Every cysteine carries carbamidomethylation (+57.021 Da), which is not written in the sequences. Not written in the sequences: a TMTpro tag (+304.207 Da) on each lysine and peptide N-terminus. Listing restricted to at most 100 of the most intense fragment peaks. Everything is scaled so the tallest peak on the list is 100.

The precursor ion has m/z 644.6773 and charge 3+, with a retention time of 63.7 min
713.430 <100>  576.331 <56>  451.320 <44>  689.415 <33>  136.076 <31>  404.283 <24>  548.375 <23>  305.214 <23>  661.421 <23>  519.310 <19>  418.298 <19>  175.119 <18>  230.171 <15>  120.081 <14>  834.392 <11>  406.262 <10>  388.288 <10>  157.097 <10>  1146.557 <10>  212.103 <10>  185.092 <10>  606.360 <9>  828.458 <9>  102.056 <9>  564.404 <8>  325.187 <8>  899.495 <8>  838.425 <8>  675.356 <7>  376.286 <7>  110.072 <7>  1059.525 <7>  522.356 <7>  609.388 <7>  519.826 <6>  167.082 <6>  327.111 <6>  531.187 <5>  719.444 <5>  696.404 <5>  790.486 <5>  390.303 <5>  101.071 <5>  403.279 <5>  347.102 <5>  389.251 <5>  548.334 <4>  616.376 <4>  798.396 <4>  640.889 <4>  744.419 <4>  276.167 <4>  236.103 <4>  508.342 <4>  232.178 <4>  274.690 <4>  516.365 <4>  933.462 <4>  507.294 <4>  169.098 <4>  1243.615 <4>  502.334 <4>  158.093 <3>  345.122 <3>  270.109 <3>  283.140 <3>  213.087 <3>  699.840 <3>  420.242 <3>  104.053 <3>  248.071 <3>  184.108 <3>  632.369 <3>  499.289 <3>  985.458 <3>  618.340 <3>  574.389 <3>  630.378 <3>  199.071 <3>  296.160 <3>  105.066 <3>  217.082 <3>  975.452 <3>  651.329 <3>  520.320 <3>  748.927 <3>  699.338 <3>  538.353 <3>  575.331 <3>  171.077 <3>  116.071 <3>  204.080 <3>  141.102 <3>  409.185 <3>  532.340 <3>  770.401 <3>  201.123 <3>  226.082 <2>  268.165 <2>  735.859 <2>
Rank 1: VN(+0.98)GIPSCADPNLLTR - confident, 99%
Formula: C76[13C]7H139N21[15N]2O27S
Precursor error: -0.3 ppm
Explained intensity: 47%
Cleavages seen: 14 of 14
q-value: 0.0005
Observed mass: 1931.010 Da
Order taken from the database: none
Peak identities: y6 (713.430); b3 (576.331); b4 (689.415); b1 (404.283); intact tag (305.214); a4 (661.421); b2 (519.310); y1 (175.119); y10 (1146.557); y7 (828.458); int PNL (325.187); y8 (899.495); a1 (376.286); y9 (1059.525); int PSC-H2O (327.111); int PSCAD (531.187); y6-NH3 (696.404); int CAD (347.102); y3 (389.251); a3 (548.334); y5 (616.376); y2 (276.167); y11 (1243.615); y4 (502.334); y1-NH3 (158.093); int PSC (345.122); int GIP (268.165)

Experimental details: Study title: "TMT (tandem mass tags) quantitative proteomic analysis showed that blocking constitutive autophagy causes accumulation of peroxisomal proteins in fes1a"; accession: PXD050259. Sample: Arabidopsis thaliana. Sample conditions: material: seedlings; medium: MS solid medium. Protease used: trypsin. MS2 spectra: HCD, acquired on Q Exactive HF.